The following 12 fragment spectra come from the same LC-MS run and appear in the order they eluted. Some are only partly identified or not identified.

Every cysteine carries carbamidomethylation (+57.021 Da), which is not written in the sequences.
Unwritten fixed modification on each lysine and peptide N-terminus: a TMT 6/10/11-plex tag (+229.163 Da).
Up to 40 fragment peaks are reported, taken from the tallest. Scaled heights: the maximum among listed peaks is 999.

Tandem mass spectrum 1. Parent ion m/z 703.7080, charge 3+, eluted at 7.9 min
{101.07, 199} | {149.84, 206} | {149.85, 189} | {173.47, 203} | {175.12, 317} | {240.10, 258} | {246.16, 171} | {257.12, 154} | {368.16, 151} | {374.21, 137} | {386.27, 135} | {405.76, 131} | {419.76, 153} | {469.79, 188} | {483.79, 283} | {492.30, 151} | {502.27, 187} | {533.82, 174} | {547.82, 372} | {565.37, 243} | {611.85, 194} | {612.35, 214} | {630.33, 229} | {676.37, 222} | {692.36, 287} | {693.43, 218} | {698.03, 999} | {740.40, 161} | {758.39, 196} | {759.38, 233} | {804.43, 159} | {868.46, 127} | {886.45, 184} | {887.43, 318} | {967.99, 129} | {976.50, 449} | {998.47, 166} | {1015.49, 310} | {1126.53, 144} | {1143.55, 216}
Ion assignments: 101.07 = imm Q, 175.12 = y1, 246.16 = y2, 257.12 = int. QQ, 374.21 = y3, 386.27 = b1, 419.76 = b5++, 483.79 = b6++, 502.27 = y4, 547.82 = b7++, 565.37 = b3-NH3, 611.85 = b8++, 612.35 = b8++ 13C, 630.33 = y5, 676.37 = b9++, 693.43 = b4-NH3, 698.03 = precursor-NH3+++, 740.40 = b10++, 758.39 = y6, 804.43 = b11++, 868.46 = b12++, 887.43 = y7, 998.47 = y8-NH3, 1015.49 = y8, 1126.53 = y9-NH3, 1143.55 = y9
Putative peptide: RPVQQQQQQ[Deamidated]QQQQAR (75%) / RPVQQQQQQQ[Deamidated]QQQAR (15%) / RPVQQQQQ[Deamidated]QQQQQAR (10%)
Too few site-determining ions to place the modification firmly.
Protein: BHLH domain-containing protein (CTHT_0009950, G0S0G6); Protein positions: 201-215

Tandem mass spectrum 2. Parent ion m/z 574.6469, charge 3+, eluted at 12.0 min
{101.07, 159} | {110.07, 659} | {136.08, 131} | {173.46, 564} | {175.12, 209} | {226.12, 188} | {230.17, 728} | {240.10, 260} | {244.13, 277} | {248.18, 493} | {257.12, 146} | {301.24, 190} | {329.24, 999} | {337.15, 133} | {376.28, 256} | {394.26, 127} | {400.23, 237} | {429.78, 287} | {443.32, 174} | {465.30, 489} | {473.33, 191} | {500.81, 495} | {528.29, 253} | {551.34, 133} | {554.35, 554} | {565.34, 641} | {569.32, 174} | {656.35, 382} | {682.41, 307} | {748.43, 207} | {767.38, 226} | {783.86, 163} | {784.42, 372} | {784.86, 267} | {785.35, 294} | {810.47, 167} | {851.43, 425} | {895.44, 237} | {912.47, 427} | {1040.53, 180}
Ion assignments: 101.07 = imm Q, 226.12 = y2-H2O, 230.17 = tag ion, 244.13 = y2, 301.24 = a1, 329.24 = b1, 400.23 = y3, 528.29 = y4, 554.35 = b3, 656.35 = y5, 682.41 = b4, 767.38 = y6-NH3, 810.47 = b5, 895.44 = y7-NH3, 912.47 = y7, 1040.53 = y8
Putative peptide: VPQQQQQQQRPQ (99%)
Protein: Uncharacterized protein (CTHT_0013350, G0S1E9); Protein positions: 181-192; Cleavage: one end was not made by the enzyme; Stretches of unproven order: P2-Q3, P11-Q12

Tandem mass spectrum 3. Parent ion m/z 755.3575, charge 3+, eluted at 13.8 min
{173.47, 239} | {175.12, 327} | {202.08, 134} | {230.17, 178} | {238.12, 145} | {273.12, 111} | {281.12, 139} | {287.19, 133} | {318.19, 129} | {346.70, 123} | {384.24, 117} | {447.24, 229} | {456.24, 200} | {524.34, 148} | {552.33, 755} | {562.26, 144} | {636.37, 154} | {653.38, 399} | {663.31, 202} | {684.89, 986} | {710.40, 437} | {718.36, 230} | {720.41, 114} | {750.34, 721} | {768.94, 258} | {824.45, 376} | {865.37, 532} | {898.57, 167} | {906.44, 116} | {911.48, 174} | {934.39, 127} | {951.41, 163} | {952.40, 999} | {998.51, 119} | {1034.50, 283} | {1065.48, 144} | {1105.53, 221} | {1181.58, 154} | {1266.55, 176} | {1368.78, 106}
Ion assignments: 175.12 = y1, 202.08 = int. NS, 230.17 = tag ion, 238.12 = y4++, 273.12 = y2-NH3, 287.19 = b1, 384.24 = b2, 524.34 = a4, 552.33 = b4, 562.26 = y5, 653.38 = b5, 663.31 = y6, 710.40 = b6, 750.34 = y7, 824.45 = b7, 865.37 = y8, 911.48 = b8, 934.39 = y9-H2O, 952.40 = y9, 998.51 = b9, 1065.48 = y10, 1181.58 = b12-H2O, 1266.55 = y13
Putative peptide: GPPATGNSSGGSLSN[Deamidated]STSNADR (99%)
Protein: Uncharacterized protein (CTHT_0030620, G0S442); Protein positions: 119-140; Stretches of unproven order: P3-A4, G10-S12, N19-D21

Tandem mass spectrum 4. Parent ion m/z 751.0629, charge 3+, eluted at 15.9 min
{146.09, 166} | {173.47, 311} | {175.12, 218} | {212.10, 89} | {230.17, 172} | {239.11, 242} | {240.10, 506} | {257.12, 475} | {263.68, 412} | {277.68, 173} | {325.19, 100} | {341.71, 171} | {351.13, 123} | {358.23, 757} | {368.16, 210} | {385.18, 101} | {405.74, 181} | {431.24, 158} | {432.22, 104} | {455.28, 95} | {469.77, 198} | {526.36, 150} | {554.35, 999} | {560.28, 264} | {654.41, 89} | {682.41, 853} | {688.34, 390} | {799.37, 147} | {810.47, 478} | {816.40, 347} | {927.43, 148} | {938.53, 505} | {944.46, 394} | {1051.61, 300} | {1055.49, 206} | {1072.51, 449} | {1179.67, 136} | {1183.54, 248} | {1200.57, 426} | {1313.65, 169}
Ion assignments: 175.12 = y1, 230.17 = tag ion, 257.12 = int. QQ, 325.19 = int. PVQ, 358.23 = b1, 385.18 = int. QQQ, 431.24 = y3, 455.28 = b2, 526.36 = a3, 554.35 = b3, 560.28 = y4, 654.41 = a4, 682.41 = b4, 688.34 = y5, 799.37 = y6-NH3, 810.47 = b5, 816.40 = y6, 927.43 = y7-NH3, 938.53 = b6, 944.46 = y7, 1051.61 = b7, 1055.49 = y8-NH3, 1072.51 = y8, 1179.67 = b8, 1183.54 = y9-NH3, 1200.57 = y9, 1313.65 = y10
Putative peptide: QPVQQQLQQQQQQ[Deamidated]QQR (45%) / QPVQQQLQQQQQQQQ[Deamidated]R (35%) / QPVQQQLQQQQQQQ[Deamidated]QR (15%)
Too few site-determining ions to place the modification firmly.
Protein: Putative phosphoinositide binding protein (CTHT_0036770, G0S7L6); Protein positions: 250-265

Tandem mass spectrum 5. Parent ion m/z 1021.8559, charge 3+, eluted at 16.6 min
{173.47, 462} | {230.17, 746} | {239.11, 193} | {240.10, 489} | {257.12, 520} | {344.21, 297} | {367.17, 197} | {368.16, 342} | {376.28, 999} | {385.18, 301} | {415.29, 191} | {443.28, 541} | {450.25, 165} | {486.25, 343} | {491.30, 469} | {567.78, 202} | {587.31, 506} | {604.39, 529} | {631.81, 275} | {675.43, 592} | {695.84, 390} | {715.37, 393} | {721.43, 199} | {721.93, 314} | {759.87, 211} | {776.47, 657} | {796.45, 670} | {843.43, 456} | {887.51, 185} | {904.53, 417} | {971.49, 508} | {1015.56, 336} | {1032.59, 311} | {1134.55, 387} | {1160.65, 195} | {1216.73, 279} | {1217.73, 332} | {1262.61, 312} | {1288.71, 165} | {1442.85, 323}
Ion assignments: 230.17 = tag ion, 257.12 = int. QQ, 376.28 = y1, 385.18 = int. QQQ, 450.25 = b2, 486.25 = b6++, 491.30 = y2, 567.78 = b7++, 587.31 = b3, 604.39 = y3, 631.81 = b8++, 675.43 = y4, 695.84 = b9++, 715.37 = b4, 759.87 = b10++, 776.47 = y5, 843.43 = b5, 887.51 = y6-NH3, 904.53 = y6, 971.49 = b6, 1015.56 = y7-NH3, 1032.59 = y7, 1134.55 = b7, 1160.65 = y8, 1262.61 = b8, 1288.71 = y9
Putative peptide: GYHQQQYQQQQQQQQQTALDK isolated at M+1 (98%)
Protein: Polyphosphoinositide phosphatase-like protein (CTHT_0034000, G0S632); Protein positions: 997-1017; Stretches of unproven order: G1-Y2

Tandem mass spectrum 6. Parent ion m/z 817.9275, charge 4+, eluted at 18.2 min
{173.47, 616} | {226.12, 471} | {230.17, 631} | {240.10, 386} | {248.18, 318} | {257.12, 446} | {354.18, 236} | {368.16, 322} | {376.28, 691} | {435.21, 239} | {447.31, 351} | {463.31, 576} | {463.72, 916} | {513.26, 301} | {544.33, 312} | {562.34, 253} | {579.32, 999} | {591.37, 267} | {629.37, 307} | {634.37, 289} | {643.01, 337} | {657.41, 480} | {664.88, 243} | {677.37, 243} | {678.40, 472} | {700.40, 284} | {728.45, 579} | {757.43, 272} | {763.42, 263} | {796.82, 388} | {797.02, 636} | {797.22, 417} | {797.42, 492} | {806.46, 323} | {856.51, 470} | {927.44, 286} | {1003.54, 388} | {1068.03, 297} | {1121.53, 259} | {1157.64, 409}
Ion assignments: 230.17 = tag ion, 354.18 = int. QQP, 376.28 = y1, 463.31 = y2, 544.33 = b3, 591.37 = y3, 657.41 = b4, 678.40 = y4, 728.45 = b5, 806.46 = y5, 856.51 = b6
Putative peptide: VTNLAQTQQQQQQQQPQQQQSQSK (90%)
Protein: Uncharacterized protein (CTHT_0035080, G0S6P1); Protein positions: 12-35; Cleavage: one end was not made by the enzyme; Stretches of unproven order: V1-N3, T7-Q19

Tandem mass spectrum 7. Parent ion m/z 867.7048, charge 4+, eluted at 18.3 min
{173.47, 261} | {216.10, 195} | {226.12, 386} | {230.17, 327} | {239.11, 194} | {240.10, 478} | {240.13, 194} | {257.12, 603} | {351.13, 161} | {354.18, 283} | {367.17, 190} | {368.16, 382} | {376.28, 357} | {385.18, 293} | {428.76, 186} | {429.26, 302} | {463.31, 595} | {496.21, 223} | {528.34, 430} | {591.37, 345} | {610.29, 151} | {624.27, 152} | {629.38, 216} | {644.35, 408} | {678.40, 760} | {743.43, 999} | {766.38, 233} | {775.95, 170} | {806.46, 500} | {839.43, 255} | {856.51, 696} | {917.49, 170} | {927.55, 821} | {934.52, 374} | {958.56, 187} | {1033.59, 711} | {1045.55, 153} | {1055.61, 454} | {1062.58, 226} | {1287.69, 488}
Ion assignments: 216.10 = int. TN, 226.12 = int. QP, 230.17 = tag ion, 257.12 = int. QQ, 354.18 = int. QQP, 376.28 = y1, 385.18 = int. QQQ, 429.26 = b2, 463.31 = y2, 528.34 = b3, 591.37 = y3, 610.29 = int. PQQQQ, 629.38 = b4, 644.35 = y9++, 678.40 = y4, 743.43 = b5, 806.46 = y5, 856.51 = b6, 917.49 = y6-NH3, 927.55 = b7, 934.52 = y6, 1045.55 = y7-NH3, 1055.61 = b8, 1062.58 = y7, 1287.69 = y9
Putative peptide: QAVTNLAQTQQQQQQQQPQQQQSQSK (99%)
Protein: Uncharacterized protein (CTHT_0035080, G0S6P1); Protein positions: 10-35; Cleavage: one end was not made by the enzyme; Stretches of unproven order: Q1-A2, T9-Q17, P18-Q19

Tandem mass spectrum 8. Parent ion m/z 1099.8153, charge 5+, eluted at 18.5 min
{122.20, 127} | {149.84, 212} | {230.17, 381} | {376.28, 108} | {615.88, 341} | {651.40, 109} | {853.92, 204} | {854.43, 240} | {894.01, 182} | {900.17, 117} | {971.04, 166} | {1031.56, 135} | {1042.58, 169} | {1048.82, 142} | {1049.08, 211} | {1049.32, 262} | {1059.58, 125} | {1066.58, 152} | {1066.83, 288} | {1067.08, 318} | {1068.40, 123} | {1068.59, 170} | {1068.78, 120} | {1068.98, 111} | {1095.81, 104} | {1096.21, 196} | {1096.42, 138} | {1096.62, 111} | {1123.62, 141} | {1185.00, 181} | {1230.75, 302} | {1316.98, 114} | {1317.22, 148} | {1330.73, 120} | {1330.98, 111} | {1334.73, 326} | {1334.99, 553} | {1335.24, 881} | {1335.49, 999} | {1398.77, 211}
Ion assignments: 230.17 = tag ion, 376.28 = y1, 615.88 = y7++, 651.40 = y8++, 894.01 = b10++, 900.17 = b17+++, 971.04 = y15++, 1042.58 = b13++, 1095.81 = precursor-H2O^5, 1185.00 = b23+++, 1230.75 = y7
Putative peptide: TEEGKPAEEKPAEGEAKPAEEAKPAEAEAAAPAAEEKK isolated at M+2 (60%)

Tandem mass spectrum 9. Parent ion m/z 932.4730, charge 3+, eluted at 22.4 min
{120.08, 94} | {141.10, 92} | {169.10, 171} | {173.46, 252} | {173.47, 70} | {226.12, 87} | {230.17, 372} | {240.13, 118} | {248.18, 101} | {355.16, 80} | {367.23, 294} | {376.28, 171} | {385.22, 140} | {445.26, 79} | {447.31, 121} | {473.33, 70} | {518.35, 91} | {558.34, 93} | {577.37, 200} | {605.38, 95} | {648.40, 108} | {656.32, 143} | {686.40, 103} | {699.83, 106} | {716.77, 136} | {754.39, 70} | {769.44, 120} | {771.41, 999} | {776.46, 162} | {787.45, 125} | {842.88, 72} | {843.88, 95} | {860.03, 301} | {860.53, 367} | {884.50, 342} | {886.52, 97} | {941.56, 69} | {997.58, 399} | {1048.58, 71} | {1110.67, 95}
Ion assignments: 226.12 = int. PQ, 230.17 = tag ion, 367.23 = b1, 577.37 = b3, 648.40 = b4, 754.39 = y7-NH3, 771.41 = y7, 776.46 = b5, 842.88 = b13++, 884.50 = y8, 997.58 = y9, 1110.67 = y10
Putative peptide: HPIAQTN[Deamidated]DSDSCQIIIPQSQVGR isolated at M+1 (70%) / HPIAQTNDSDSCQ[Deamidated]IIIPQSQVGR isolated at M+1 (15%)
Protein: Rab GDP dissociation inhibitor (CTHT_0029670, G0S8F2); Protein positions: 326-348

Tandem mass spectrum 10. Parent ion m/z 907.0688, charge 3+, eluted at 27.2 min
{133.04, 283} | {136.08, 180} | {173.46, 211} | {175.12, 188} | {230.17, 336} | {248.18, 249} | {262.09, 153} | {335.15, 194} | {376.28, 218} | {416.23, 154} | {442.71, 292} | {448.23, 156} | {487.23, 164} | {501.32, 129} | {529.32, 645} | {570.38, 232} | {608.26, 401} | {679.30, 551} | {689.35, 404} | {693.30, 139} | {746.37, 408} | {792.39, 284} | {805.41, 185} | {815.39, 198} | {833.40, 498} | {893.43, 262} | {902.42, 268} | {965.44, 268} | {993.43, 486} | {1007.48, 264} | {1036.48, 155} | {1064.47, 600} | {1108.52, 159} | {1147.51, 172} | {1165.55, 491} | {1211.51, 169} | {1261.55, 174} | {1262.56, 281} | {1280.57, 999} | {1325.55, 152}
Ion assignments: 133.04 = imm C(cam), 175.12 = y1, 230.17 = tag ion, 262.09 = int. M[Oxidation]N, 335.15 = y2, 416.23 = b2, 448.23 = y3, 501.32 = a3, 529.32 = b3, 608.26 = y4, 679.30 = y5, 689.35 = b4, 746.37 = b5, 792.39 = y6, 805.41 = a6, 815.39 = b6-H2O, 833.40 = b6, 893.43 = y7, 965.44 = a7, 993.43 = b7, 1007.48 = y8, 1036.48 = a8, 1064.47 = b8, 1108.52 = y9, 1147.51 = b9-CH4SO, 1165.55 = y10, 1211.51 = b9, 1261.55 = b10-CH4SO, 1262.56 = y11-H2O, 1280.57 = y11, 1325.55 = b10
Putative peptide: EGICGSCAM[Oxidation]NIN[Deamidated]GTNTLACLCR isolated at M+1 (85%)
Protein: Succinate dehydrogenase [ubiquinone] iron-sulfur subunit, mitochondrial (CTHT_0054850, G0SBU7); Protein positions: 111-132; Stretches of unproven order: E1-G2

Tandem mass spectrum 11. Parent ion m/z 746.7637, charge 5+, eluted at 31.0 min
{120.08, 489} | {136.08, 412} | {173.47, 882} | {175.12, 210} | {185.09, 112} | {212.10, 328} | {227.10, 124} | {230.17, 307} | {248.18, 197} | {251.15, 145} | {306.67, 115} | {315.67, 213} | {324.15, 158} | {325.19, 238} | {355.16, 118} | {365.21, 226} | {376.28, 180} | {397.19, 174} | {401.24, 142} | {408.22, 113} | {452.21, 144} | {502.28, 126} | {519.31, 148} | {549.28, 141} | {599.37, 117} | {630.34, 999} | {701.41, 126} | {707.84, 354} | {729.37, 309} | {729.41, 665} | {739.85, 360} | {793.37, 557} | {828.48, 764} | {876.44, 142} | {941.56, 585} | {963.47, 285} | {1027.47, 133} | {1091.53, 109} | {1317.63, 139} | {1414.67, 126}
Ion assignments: 120.08 = imm F, 136.08 = imm Y, 175.12 = y1, 212.10 = int. PN, 227.10 = int. PE, 230.17 = tag ion, 324.15 = int. PPE, 325.19 = int. LPN, 355.16 = int. PEQ, 397.19 = y6++, 401.24 = b2, 452.21 = int. PPEQ, 502.28 = b3, 549.28 = y4, 630.34 = b4, 701.41 = a5, 707.84 = y12-CH4SO++, 729.37 = y6-CH4SO, 729.41 = b5, 739.85 = y12++, 793.37 = y6, 828.48 = b6, 876.44 = y7-CH4SO, 941.56 = b7, 963.47 = y8-CH4SO, 1027.47 = y8, 1091.53 = y9-CH4SO, 1317.63 = y11-CH4SO, 1414.67 = y12-CH4SO
Putative peptide: GNTQVVLPNLTESYSSSQDPPEQSFPM[Oxidation]CTIR isolated at M+2 (85%)
Protein: peptidylprolyl isomerase (CTHT_0030680, G0S447); Protein positions: 727-757; Stretches of unproven order: G1-N2, P8-D19, P20-Q23, S24-F25, P26-M27, C28-I30

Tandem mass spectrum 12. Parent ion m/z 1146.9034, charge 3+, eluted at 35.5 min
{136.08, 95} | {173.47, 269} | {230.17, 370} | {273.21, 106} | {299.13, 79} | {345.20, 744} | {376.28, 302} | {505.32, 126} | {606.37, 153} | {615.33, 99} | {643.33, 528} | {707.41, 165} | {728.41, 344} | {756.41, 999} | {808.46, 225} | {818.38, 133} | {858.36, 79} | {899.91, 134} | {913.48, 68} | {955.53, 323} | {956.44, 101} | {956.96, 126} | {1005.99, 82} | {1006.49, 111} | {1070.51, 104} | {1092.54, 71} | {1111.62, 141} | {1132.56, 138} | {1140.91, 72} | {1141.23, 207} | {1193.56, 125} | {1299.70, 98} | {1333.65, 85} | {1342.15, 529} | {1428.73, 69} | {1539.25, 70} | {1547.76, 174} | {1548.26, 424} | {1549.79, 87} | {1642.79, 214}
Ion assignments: none
Putative peptide: no reliable match

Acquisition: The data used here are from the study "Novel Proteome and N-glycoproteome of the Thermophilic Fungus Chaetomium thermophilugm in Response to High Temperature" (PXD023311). Taxon: Thermochaetoides thermophila. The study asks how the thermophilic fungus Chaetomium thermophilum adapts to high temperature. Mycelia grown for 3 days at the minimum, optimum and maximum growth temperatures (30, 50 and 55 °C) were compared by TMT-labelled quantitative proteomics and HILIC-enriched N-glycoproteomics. Recorded for this sample: strain: CGMCC 3.17990; material: mycelium; medium: CCM medium; time: 3 days growth; temperature: 30, 50 and 55 °C mixed in one TMT set; fraction: 2. Digestion enzyme: trypsin. The peptide ions were fragmented by HCD; the mass spectrometer was Q Exactive Plus.